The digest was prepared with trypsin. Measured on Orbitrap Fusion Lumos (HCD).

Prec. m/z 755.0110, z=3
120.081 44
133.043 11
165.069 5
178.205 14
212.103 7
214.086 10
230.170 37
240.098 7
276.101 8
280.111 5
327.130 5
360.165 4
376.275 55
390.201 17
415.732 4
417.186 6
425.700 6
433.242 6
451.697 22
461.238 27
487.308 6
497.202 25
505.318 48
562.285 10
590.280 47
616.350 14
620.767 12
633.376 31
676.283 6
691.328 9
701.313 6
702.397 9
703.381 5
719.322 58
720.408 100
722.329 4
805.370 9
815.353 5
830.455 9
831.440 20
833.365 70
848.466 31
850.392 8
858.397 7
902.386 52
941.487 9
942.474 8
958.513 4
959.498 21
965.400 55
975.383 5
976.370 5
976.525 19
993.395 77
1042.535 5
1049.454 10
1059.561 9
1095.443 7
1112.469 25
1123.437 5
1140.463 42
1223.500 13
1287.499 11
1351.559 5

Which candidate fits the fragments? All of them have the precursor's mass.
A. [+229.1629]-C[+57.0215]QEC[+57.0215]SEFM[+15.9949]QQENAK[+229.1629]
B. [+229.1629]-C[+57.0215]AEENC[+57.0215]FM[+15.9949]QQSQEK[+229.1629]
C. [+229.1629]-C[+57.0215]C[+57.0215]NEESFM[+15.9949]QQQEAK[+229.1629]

B fits best. How many b and y ions match? 2 for A, 15 for B and 2 for C.

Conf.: confident
Peak assignments: {"y4": 720.408, "b6": 993.395, "b5": 833.365, "b4": 719.322, "y1": 376.275, "a6": 965.400, "y2": 505.318, "b3": 590.280, "imm. F": 120.081, "b7": 1140.463, "cleaved tag": 230.170, "y3": 633.376, "y5": 848.466, "b2": 461.238, "a7": 1112.469, "y6-NH3": 959.498, "y5-NH3": 831.440, "y6": 976.525, "b1": 390.201, "y3-NH3": 616.350, "b8-CH4SO": 1223.500, "imm. C(cam)": 133.043, "b8": 1287.499, "y7 2+": 562.285, "y5-H2O": 830.455, "a5": 805.370, "a4": 691.328, "y4-H2O": 702.397, "y7-CH4SO": 1059.561, "int(M[+15.9949]Q)": 276.101, "y2-H2O": 487.308, "b4-H2O": 701.313, "a2": 433.242, "b7-NH3": 1123.437, "b5-H2O": 815.353, "b6-H2O": 975.383, "b9-CH4SO": 1351.559, "y4-NH3": 703.381, "b6-NH3": 976.370, "y5-H2O 2+": 415.732, "y6-H2O": 958.513}